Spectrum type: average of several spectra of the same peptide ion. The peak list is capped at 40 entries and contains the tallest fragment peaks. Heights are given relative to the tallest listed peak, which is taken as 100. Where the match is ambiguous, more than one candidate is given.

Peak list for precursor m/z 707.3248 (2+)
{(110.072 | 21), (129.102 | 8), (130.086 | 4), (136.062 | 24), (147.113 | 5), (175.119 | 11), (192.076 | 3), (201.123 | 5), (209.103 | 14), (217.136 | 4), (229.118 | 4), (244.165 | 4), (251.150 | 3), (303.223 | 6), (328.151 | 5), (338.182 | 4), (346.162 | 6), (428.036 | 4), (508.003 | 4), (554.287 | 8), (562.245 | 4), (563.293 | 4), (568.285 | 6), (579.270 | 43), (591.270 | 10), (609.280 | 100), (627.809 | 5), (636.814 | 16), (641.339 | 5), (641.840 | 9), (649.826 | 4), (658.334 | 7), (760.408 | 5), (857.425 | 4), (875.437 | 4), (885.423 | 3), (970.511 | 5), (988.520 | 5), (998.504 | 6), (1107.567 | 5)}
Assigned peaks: imm H at 110.07, y1 at 175.12, b2 at 209.10, p-H3PO4++ at 658.33, y6 at 760.41, y7-H2O at 857.43, y7 at 875.44, y8-H2O at 970.51, y8 at 988.52
Candidate peptides:
#1 AHH[Phospho]LDAHYITR	near certain
Elemental formula: C59H89N20O19P
Calculated monoisotopic mass: 1412.6350 Da
Matched intensity: 19%
Bond coverage: 5 of 10
Species: Escherichia coli
Residues whose order the peaks leave open: A1-H2, A6-T10

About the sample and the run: The sample is from Escherichia coli. Ions fragmented via HCD.